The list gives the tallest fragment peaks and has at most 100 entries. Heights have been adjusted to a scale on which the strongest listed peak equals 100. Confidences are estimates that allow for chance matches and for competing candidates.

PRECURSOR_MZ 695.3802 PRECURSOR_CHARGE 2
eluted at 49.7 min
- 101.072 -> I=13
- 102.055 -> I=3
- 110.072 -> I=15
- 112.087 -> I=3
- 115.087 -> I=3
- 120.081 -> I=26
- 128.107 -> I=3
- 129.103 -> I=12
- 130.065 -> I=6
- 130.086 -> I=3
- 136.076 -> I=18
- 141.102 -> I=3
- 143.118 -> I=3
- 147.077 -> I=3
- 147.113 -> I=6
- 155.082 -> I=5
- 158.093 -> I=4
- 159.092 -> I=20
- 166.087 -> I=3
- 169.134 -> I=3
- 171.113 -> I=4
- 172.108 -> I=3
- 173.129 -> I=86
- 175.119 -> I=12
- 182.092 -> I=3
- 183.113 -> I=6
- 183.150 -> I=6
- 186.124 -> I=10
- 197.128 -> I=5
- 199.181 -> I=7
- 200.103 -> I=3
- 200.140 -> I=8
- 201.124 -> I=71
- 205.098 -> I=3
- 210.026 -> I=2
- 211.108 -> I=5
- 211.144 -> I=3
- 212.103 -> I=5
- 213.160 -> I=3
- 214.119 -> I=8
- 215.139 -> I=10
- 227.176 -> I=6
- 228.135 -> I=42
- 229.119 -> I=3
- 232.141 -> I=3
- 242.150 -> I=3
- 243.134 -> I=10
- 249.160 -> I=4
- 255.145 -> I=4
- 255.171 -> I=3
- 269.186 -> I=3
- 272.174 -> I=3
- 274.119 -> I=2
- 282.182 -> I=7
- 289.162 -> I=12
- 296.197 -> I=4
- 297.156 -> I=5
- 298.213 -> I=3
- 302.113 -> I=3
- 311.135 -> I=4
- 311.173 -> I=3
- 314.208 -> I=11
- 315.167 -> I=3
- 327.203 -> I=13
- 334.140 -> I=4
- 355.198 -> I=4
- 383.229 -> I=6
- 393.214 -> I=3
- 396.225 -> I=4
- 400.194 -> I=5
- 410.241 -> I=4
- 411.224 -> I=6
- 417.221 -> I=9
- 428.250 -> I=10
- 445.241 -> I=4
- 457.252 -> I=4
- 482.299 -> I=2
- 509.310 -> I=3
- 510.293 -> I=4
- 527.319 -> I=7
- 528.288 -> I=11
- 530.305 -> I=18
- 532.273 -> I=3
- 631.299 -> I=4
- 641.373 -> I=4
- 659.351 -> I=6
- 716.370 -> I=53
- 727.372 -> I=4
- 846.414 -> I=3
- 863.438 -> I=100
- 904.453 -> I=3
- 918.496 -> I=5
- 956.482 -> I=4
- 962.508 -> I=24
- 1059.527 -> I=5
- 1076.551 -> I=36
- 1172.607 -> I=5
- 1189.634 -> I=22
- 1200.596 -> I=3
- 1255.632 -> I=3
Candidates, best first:
1) TVLNVFGEIQGGR (confidence 99%)
Modifications: none
Formula: C61H100N18O19
Theoretical neutral mass: 1388.7412 Da
Error: +3.3 ppm
Share of listed intensity explained: 71%
Explained peaks: 101.072 -> imm(Q); 102.055 -> imm(E); 112.087 -> imm(R-NH3); 120.081 -> imm(F); 158.093 -> y1-NH3; 173.129 -> a2; 175.119 -> y1; 183.113 -> b2-H2O; 186.124 -> int. NV-CO; 200.140 -> int. LN-CO; 201.124 -> b2; 205.098 -> int. FG; 213.160 -> int. VL; 214.119 -> int. NV; 215.139 -> int. EI-CO; 228.135 -> int. LN; 232.141 -> y2; 242.150 -> int. IQ; 243.134 -> int. EI; 289.162 -> y3; 296.197 -> b3-H2O; 314.208 -> b3; 327.203 -> int. VLN; 334.140 -> int. FGE; 400.194 -> y4-NH3; 410.241 -> b4-H2O; 411.224 -> b4-NH3; 417.221 -> y4; 428.250 -> b4; 509.310 -> b5-H2O; 510.293 -> b5-NH3; 527.319 -> b5; 530.305 -> y5; 659.351 -> y6; 716.370 -> y7; 846.414 -> y8-NH3; 863.438 -> y8; 962.508 -> y9; 1059.527 -> y10-NH3; 1076.551 -> y10; 1172.607 -> y11-NH3; 1189.634 -> y11

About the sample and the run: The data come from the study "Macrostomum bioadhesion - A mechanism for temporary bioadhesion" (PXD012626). The origin of the sample is Macrostomum lignano. Experimental condition: strain: DV1; material: tail tissue; extract: deglycosylated. The protease used was trypsin. Fragment spectra were generated by HCD and measured on Q Exactive.